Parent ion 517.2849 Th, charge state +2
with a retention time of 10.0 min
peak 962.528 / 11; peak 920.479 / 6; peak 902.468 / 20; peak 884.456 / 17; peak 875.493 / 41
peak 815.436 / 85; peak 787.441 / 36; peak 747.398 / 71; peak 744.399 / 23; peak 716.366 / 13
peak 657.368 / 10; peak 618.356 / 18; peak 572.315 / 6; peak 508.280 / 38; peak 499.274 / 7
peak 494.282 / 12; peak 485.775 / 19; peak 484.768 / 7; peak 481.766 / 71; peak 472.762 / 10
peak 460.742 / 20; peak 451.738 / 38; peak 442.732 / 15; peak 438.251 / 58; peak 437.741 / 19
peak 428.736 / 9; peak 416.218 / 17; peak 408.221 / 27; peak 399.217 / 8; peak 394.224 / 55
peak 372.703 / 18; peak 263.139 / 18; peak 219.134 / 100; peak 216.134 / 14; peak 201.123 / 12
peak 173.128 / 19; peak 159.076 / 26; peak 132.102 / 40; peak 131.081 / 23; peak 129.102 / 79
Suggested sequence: ASKERSGVSL [0.99]
Formula: C42H76N14O16
Monoisotopic mass: 1032.5564 Da
Error: -1.1 ppm
Share of listed intensity explained: 71%
Bonds covered: 8 of 9
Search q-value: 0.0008
Order not fixed by the main ion series: S6-G7
Peak identities: 131.081 (a2), 132.102 (y1), 159.076 (b2), 201.123 (y2-H2O), 216.134 (internal SK), 219.134 (y2), 399.217 (b8-H2O++), 408.221 (b8++), 416.218 (b4), 438.251 (y8++), 442.732 (b9-H2O++), 451.738 (b9++), 472.762 (y9-H2O++), 481.766 (y9++), 508.280 (prec-H2O++), 572.315 (b5), 618.356 (y6), 716.366 (b7), 747.398 (y7), 787.441 (a8), 815.436 (b8), 875.493 (y8), 884.456 (b9-H2O), 902.468 (b9), 962.528 (y9)

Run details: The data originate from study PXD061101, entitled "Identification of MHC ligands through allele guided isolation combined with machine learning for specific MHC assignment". The sample derives from Homo sapiens. Sample details: strain: LP-1; material: cell line MHC class I immunopeptides; extract: sequential acetonitrile elution (mix). Data were acquired on peptides that had not been treated with a protease. Spectra were recorded on Q Exactive using HCD fragmentation.